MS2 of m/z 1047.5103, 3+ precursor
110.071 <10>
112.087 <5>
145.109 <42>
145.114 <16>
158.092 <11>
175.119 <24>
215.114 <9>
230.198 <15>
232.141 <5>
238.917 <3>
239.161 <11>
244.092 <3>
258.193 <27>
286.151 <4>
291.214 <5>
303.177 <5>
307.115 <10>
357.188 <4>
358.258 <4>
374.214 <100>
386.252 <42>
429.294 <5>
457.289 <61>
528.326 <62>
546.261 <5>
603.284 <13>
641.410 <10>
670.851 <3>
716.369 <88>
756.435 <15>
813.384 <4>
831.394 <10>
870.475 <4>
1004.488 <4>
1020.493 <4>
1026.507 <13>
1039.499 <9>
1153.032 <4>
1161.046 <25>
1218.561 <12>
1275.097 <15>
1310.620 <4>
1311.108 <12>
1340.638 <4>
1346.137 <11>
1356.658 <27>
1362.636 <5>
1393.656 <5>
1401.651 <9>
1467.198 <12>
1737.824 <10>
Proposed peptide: [iTRAQ4plex]-LQAALDNEAGGRPAM[Oxidation]EPGNGSLDLGGDAAGR (confident)
PTMs: an iTRAQ 4-plex tag on the N-terminus and oxidation on M15
Precursor error: +0.5 ppm
Share of listed intensity explained: 74%
Cleavages seen: 17 of 30
Protein match: Heterogeneous nuclear ribonucleoprotein U (Hnrnpu, Q8VEK3)
Position in protein: 38-68
Neutral mass: 3139.509 Da
Stretches of unproven order: E8-R12, P13-E16, P17-L22, G26-D27
Peaks accounted for:
110.071 <10> [unassigned]
112.087 <5> [immonium R-NH3]
145.109 <42> [cleaved tag]
145.114 <16> [unassigned]
158.092 <11> [y1-NH3]
175.119 <24> [y1]
215.114 <9> [y2-NH3]
230.198 <15> [a1]
232.141 <5> [y2]
238.917 <3> [unassigned]
239.161 <11> [unassigned]
244.092 <3> [internal-NE]
258.193 <27> [b1]
286.151 <4> [y3-NH3]
291.214 <5> [unassigned]
303.177 <5> [y3]
307.115 <10> [unassigned]
357.188 <4> [y4-NH3]
358.258 <4> [a2]
374.214 <100> [y4]
386.252 <42> [b2]
429.294 <5> [a3]
457.289 <61> [b3]
528.326 <62> [b4]
546.261 <5> [y6]
603.284 <13> [y7]
641.410 <10> [b5]
670.851 <3> [b12++]
716.369 <88> [y8]
756.435 <15> [b6]
813.384 <4> [y9-H2O]
831.394 <10> [y9]
870.475 <4> [b7]
1004.488 <4> [unassigned]
1020.493 <4> [unassigned]
1026.507 <13> [unassigned]
1039.499 <9> [unassigned]
1153.032 <4> [unassigned]
1161.046 <25> [unassigned]
1218.561 <12> [unassigned]
1275.097 <15> [unassigned]
1310.620 <4> [unassigned]
1311.108 <12> [unassigned]
1340.638 <4> [unassigned]
1346.137 <11> [unassigned]
1356.658 <27> [y15]
1362.636 <5> [unassigned]
1393.656 <5> [unassigned]
1401.651 <9> [unassigned]
1467.198 <12> [unassigned]
1737.824 <10> [unassigned]

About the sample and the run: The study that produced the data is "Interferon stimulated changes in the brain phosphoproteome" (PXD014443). The sample derives from Mus musculus. Sample details: material: primary astrocytes; extract: singly phosphorylated peptides; fraction: 2. The proteins underwent trypsin digestion. MS/MS acquired on Q Exactive.